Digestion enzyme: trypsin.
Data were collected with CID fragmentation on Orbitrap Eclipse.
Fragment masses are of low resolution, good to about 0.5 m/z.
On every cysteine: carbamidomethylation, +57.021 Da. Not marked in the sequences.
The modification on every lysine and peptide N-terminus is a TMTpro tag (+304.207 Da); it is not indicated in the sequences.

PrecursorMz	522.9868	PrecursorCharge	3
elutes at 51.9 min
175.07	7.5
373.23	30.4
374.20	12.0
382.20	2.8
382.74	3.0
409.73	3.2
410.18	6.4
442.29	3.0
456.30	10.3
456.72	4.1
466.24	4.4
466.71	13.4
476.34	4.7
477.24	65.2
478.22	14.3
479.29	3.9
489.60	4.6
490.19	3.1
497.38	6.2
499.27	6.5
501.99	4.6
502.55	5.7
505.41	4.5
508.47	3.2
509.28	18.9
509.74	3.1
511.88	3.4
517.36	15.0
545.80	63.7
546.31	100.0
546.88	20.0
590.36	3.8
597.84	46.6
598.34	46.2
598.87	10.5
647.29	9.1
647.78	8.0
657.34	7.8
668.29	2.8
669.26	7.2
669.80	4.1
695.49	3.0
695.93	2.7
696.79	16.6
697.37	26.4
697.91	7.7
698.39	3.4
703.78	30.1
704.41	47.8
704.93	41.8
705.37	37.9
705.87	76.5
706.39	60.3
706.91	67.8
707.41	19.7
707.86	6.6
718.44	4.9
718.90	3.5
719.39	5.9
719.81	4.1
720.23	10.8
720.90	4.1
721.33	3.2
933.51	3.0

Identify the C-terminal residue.
R = arginine.

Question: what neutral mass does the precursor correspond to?
Using (m/z − 1.00728) × 3, the mass is 1565.939 Da.

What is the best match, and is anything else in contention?
GDIGKDVVR
Match confidence: 95%

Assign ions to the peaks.
175.07 is y1 | 373.23 is y3 | 477.24 is b2 | 478.22 is b2+i | 517.36 is prec-H2O³⁺ | 546.31 is y7²⁺ | 590.36 is b3 | 597.84 is b6²⁺ | 647.29 is b4 or b7²⁺ | 697.37 is b8²⁺

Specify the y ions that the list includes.
y1, y3 and y7.

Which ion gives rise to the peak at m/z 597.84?
The peak at m/z 597.84 belongs to b6²⁺, i.e. the first 6 residues (GDIGKD), charge 2+.